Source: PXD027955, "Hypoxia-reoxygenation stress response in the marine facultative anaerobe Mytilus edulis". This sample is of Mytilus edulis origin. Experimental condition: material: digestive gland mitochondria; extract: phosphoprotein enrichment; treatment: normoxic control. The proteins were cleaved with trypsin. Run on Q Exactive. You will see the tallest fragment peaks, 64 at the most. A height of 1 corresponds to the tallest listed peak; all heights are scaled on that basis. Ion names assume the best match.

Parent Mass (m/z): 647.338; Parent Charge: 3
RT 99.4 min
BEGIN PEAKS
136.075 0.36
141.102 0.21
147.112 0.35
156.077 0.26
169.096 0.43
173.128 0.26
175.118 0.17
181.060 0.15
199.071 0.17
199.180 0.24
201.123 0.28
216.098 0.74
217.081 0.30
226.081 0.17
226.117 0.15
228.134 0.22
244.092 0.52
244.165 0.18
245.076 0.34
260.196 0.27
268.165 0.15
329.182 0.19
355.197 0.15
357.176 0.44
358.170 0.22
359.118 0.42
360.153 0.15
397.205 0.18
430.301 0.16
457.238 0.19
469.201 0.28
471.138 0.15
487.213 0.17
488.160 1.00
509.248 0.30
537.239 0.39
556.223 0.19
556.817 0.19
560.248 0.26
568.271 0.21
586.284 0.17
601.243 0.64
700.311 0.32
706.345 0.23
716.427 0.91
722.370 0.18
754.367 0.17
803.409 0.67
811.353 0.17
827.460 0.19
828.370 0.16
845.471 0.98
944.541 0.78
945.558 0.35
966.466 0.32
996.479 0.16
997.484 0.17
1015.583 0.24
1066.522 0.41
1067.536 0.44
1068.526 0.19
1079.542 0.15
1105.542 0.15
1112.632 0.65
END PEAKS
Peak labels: b4 at 488.160, y8 at 845.471, y7 at 716.427, y9 at 944.541, int EN-CO at 216.098, y11 at 1112.632, b5 at 601.243, int EN at 244.092, int NEI at 357.176, int PA at 169.096, b3 at 359.118, y1 at 147.112, b2 at 245.076, b6 at 700.311, a2 at 217.081, y2 at 260.196, y10 at 1015.583, int GTQA at 358.170, int VQ at 228.134, int PA-CO at 141.102, y11^2+ at 556.817, y8-H2O at 827.460, int PAVE at 397.205, int EN-H2O at 226.081, y4 at 430.301, b7 at 828.370, int PAV at 268.165, int QP at 226.117, b4-NH3 at 471.138
Best match: DENEIVQPAVEGTQAVLK [0.99]
PTMs: none
Calculated mass: 1938.9898 Da
Matched intensity: 57%
Bond coverage: 13 of 17
Protein: NAD-dependent epimerase/dehydratase domain-containing protein (MEDL_32712, A0A8S3SEA7)
Position in protein: 98-115
Organism: Mytilus edulis